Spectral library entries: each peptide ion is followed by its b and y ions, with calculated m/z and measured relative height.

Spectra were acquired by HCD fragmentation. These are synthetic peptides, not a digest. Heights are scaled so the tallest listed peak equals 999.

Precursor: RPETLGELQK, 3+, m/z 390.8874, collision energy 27
147.113 | 80 y1
242.629 | 20 b4²⁺
254.161 | 230 b2
275.171 | 90 y2
287.663 | 20 y5²⁺
299.171 | 10 b5²⁺
327.682 | 20 b6²⁺
344.205 | 40 y6²⁺
383.204 | 240 b3
388.255 | 240 y3
484.251 | 999 b4
517.298 | 90 y4
574.320 | 959 y5
597.336 | 90 b5
654.357 | 70 b6
687.404 | 110 y6
783.400 | 40 b7
788.451 | 10 y7

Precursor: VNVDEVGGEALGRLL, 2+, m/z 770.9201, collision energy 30
132.102 | 30 y1
214.119 | 829 b2
245.186 | 70 y2
313.187 | 140 b3
401.287 | 40 y3
428.214 | 120 b4
458.309 | 280 y4
557.257 | 200 b5
571.393 | 110 y5
642.430 | 170 y6
648.831 | 30 b13²⁺
656.325 | 70 b6
705.373 | 10 b14²⁺
713.346 | 20 b7
771.472 | 120 y7
828.494 | 210 y8
885.515 | 999 y9
899.411 | 20 b9
984.584 | 330 y10
1113.626 | 180 y11
1228.653 | 310 y12
1296.654 | 50 b13
1327.722 | 130 y13

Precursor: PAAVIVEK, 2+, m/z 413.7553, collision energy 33
147.113 | 889 y1
169.097 | 819 b2
240.134 | 999 b3
276.155 | 549 y2
339.203 | 939 b4
375.224 | 739 y3
452.287 | 450 b5
488.308 | 470 y4
551.355 | 70 b6
587.376 | 210 y5
658.413 | 689 y6
729.451 | 869 y7

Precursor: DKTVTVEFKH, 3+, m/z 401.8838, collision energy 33
156.077 | 999 y1
216.124 | 20 y3²⁺
244.129 | 50 b2
284.172 | 60 y2
345.177 | 50 b3
387.206 | 10 b7²⁺
430.237 | 10 y7²⁺
431.240 | 70 y3
444.245 | 50 b4
545.293 | 40 b5
560.283 | 80 y4
659.351 | 30 y5
760.399 | 30 y6